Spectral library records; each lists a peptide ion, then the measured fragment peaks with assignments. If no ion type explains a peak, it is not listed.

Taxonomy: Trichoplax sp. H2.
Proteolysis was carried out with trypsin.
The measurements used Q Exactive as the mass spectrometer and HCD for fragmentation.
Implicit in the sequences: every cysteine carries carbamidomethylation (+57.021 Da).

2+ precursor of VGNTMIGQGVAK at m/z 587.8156
```text
84.045; 5.9 (immonium Q-NH3)
84.081; 7.7 (immonium K-NH3)
86.097; 100.0 (immonium L/I)
87.056; 30.1 (immonium N)
104.053; 5.8 (immonium M)
129.102; 30.5 (a2)
130.086; 6.7 (y1-NH3)
147.112; 23.4 (y1)
157.097; 35.2 (b2)
172.072; 5.3 (GN internal)
188.102; 7.8 (NT-CO internal)
198.085; 4.6 (NT-H2O internal)
200.139; 4.8 (y2-H2O)
201.123; 15.3 (y2-NH3)
215.085; 4.9 (TM-H2O internal)
216.098; 23.2 (NT internal)
218.150; 38.3 (y2)
233.094; 5.0 (TM internal)
255.109; 7.2 (GNT-H2O internal)
271.139; 20.3 (b3)
273.120; 15.8 (GNT internal)
317.218; 3.9 (y3)
342.176; 6.4 (GQGV internal)
354.176; 19.5 (b4-H2O)
372.189; 6.5 (b4)
374.240; 25.2 (y4)
404.160; 4.6 (GNTM internal)
486.203; 4.4 (b5-NH3)
502.297; 5.6 (y5)
559.319; 93.4 (y6)
672.403; 97.5 (y7)
803.442; 34.8 (y8)
904.481; 20.1 (y9)
1075.550; 7.7 (y11)
```
Posterior probability: 99%